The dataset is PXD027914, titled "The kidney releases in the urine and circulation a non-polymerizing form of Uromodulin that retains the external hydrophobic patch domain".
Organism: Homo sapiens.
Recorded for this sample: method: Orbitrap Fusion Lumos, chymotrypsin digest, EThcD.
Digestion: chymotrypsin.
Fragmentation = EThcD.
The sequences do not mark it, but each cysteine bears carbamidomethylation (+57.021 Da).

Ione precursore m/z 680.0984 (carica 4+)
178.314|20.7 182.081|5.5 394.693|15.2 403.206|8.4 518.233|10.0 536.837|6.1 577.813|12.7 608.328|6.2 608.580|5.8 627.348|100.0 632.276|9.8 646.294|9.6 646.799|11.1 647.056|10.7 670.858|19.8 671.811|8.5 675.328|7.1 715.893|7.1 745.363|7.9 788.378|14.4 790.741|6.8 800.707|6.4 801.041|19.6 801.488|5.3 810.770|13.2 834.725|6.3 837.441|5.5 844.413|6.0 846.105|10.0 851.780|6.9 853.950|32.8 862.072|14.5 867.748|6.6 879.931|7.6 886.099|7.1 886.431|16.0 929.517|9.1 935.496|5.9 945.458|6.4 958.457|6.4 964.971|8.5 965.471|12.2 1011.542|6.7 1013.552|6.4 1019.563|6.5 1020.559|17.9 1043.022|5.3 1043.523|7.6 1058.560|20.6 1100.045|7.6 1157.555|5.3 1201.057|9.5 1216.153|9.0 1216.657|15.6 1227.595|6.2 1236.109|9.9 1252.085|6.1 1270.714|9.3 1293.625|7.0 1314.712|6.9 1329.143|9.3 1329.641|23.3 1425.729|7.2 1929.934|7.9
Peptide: GPQPVLVHVKDENDQVPHFSQAIY - highly likely
Chemical formula: C123H185N33O37 | Calculated monoisotopic mass: 2716.3609 Da | Precursor mass error: +1.3 ppm | Matched intensity: 7% | Bonds covered: 6 of 23 | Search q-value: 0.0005 | Taxon: Homo sapiens
Marked peaks:
  182.081 y1
  536.837 c10²⁺
  715.893 c13²⁺
  837.441 c15²⁺
  846.105 b23³⁺
  851.780 c23³⁺
  935.496 c17²⁺
  945.458 y16²⁺